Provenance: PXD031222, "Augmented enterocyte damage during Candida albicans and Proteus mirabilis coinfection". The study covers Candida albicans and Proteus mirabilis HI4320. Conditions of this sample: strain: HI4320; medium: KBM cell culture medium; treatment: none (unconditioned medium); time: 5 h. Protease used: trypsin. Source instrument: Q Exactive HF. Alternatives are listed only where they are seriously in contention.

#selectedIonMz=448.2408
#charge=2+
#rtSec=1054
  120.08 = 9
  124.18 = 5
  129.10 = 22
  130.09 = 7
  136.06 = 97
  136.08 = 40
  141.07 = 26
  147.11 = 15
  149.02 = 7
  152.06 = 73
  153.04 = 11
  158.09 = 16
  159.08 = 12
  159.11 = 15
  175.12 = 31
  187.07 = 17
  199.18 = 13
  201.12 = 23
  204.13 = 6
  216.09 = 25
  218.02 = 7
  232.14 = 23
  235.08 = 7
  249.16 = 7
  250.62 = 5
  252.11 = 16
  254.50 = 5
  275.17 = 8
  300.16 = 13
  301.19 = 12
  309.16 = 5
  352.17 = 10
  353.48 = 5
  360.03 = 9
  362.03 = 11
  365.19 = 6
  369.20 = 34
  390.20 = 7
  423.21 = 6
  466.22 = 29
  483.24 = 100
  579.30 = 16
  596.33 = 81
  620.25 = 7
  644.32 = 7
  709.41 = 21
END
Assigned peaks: y_1 (175.12); y_2 (232.14); y_3 (369.20); y_4 (483.24); y_5 (596.33); y_6 (709.41); b_2 (187.07); b_3 (300.16); y_1-17 (158.09); y_3-17 (352.17); y_4-17 (466.22); y_5-17 (579.30); a_2 (159.08); internal NH (252.11); internal INH (365.19)
First choice: ADIINHGR (0.99)
Calculated monoisotopic mass: 894.4672 Da
Error: -0.1 ppm
Share of listed intensity explained: 46%
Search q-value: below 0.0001
Organism: Proteus mirabilis
Precursor neutral mass: 894.467 Da